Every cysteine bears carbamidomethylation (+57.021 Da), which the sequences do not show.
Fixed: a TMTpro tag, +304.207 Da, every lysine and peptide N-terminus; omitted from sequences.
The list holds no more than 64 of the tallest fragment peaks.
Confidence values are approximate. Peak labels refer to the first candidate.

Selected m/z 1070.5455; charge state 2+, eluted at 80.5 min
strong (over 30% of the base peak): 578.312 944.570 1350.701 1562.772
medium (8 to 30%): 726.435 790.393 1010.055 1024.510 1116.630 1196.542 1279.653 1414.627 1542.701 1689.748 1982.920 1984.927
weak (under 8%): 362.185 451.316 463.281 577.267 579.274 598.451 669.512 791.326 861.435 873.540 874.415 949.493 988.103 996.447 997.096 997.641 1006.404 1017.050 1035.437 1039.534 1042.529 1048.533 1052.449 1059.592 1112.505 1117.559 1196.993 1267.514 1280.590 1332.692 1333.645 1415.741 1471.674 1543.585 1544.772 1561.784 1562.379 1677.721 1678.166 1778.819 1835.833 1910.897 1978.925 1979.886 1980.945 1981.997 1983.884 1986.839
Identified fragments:
* 451.32 = y1 +K
* 726.44 = y4 +GAF
* 873.54 = y5 +F
* 944.57 = y6 +A
* 1059.59 = y7 +D
* 1116.63 = y8 +G
* 1279.65 = y9 +Y
* 1350.70 = y10 +A
* 1562.77 = y12 +PN(deam)
* 1778.82 = y14 +TD
* 463.28 = b2 +GT
* 578.31 = b3 +D
* 790.39 = b5 +PN(deam)
* 861.44 = b6 +A
* 1024.51 = b7 +Y
* 1196.54 = b9 +GD
* 1414.63 = b11 +AF
* 1471.67 = b12 +G
* 1542.70 = b13 +A
* 1689.75 = b14 +F
* 1042.53 = y7-NH3
* 1332.69 = y10-H2O
* 1333.65 = y10-NH3
* 1544.77 = y12-H2O
Peptide candidates: {"GTDPN(deam)AYGDAFGAFK": "secure, 99%"}
Modifications: deamidation on N5
Chemical formula: C85[13C]14H144N18[15N]4O30
Error: -0.2 ppm
Matched intensity: 74%
Bonds covered: 13 of 14
Order taken from the database: P4-N5

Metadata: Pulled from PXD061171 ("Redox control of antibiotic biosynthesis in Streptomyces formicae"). The sample was sourced from Streptomyces formicae. Conditions of this sample: material: whole-cell biomass; medium: SFM agar; time: 5 days growth. Digested with trypsin. Instrument and fragmentation method: Orbitrap Eclipse, CID.